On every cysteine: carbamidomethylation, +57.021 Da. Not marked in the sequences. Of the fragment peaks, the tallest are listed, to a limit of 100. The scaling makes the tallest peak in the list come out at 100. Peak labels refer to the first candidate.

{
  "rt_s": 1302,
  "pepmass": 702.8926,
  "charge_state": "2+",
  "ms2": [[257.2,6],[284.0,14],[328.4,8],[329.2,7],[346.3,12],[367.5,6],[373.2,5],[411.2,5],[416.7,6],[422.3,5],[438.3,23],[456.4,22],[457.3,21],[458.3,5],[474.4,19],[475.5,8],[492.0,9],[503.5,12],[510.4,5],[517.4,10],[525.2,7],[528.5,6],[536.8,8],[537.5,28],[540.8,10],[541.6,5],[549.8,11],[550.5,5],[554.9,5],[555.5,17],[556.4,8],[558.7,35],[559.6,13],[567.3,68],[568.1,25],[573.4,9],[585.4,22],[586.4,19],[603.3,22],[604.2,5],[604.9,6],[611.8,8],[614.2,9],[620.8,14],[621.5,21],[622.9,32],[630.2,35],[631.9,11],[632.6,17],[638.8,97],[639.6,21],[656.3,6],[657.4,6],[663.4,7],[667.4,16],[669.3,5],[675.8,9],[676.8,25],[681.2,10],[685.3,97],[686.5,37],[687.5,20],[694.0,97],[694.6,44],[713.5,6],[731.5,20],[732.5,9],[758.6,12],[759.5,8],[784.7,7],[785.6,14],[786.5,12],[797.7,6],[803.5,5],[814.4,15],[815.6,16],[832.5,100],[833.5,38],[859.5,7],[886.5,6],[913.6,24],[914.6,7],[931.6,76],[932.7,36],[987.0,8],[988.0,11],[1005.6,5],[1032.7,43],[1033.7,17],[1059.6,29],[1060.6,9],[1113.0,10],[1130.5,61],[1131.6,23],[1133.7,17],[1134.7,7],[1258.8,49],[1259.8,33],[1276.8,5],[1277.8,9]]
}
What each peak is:
257.2	y2-H2O+
328.4	y3-H2O+
346.3	y3+
373.2	b4+
416.7	y7++
474.4	y4+
475.5	y4+ iso1
567.3	y10++
573.4	b6+
585.4	y5-H2O+
603.3	y5+
604.2	y5+ iso1
631.9	y11++
656.3	b7-H2O+
667.4	y12++
694.0	precursor-H2O++
713.5	y6-H2O+
731.5	y6+
732.5	y6+ iso1
814.4	y7-H2O+
815.6	y7-NH3+
832.5	y7+
833.5	y7+ iso1
913.6	b9-H2O+ or y8-H2O+
931.6	y8+
932.7	y8+ iso1
1032.7	y9+
1033.7	y9+ iso1
1059.6	b10+
1060.6	b10+ iso1
1130.5	b11+
1131.6	b11+ iso1
1133.7	y10+
1134.7	y10+ iso1
1258.8	b12+
1259.8	b12+ iso1
Top candidate: AAETTVTKEQAKK (confidence 99%)
Elemental formula: C59H105N17O22
Monoisotopic mass: 1403.7620 Da
Mass error: +6.1 ppm
Cleavages seen: 12 of 12
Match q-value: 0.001
Source protein: ABC transporter substrate-binding protein (E0H31_07590, A0A4R0BGL5)

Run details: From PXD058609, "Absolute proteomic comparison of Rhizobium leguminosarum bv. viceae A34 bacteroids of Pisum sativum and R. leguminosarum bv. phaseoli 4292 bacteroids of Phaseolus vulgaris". Experimental condition: material: root nodule bacteroids. The protein sample was treated with trypsin for digestion. Mass spectrometer LTQ Orbitrap, fragmentation CID. The fragment scans are low resolution (about ±0.5 m/z).